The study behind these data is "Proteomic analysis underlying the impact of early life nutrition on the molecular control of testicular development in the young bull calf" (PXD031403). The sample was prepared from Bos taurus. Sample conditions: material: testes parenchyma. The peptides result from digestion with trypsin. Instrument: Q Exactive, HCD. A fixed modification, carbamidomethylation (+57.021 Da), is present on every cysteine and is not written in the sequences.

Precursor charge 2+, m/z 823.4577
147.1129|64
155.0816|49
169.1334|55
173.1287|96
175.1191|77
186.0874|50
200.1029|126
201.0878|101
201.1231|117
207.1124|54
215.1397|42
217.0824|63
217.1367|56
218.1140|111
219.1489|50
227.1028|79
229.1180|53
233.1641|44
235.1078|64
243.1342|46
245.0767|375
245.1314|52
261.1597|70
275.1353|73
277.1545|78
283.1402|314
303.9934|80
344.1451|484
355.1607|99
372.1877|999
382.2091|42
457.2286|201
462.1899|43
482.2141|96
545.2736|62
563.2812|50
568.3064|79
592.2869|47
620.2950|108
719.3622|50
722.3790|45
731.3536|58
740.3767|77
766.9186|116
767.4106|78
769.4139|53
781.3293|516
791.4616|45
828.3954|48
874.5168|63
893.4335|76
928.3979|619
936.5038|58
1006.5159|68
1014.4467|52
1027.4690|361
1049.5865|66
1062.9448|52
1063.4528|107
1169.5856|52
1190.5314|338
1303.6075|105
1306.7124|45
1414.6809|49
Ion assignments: 147.1129 = y1 +K, 722.3790 = y6, 936.5038 = y8 +TL, 1049.5865 = y9 +L, 1306.7124 = y12 +GSI, 766.9186 = y14 2+ +PE, 791.4616 = parent-CH4SO 2+
Match: IPEGSILTLDM[Oxidation]LTVK (high, 90%)
PTMs: oxidation on M11
Formula: C73H128N16O24S
Monoisotopic mass: 1644.9008 Da
Precursor error: +0.0 ppm
Share of listed intensity explained: 6%
Source protein: N-acetylneuraminate-9-phosphate synthase (NANS, Q1RMX7)
Position in protein: 301-315
Protein's organism: Bos taurus
Neutral mass: 1644.901 Da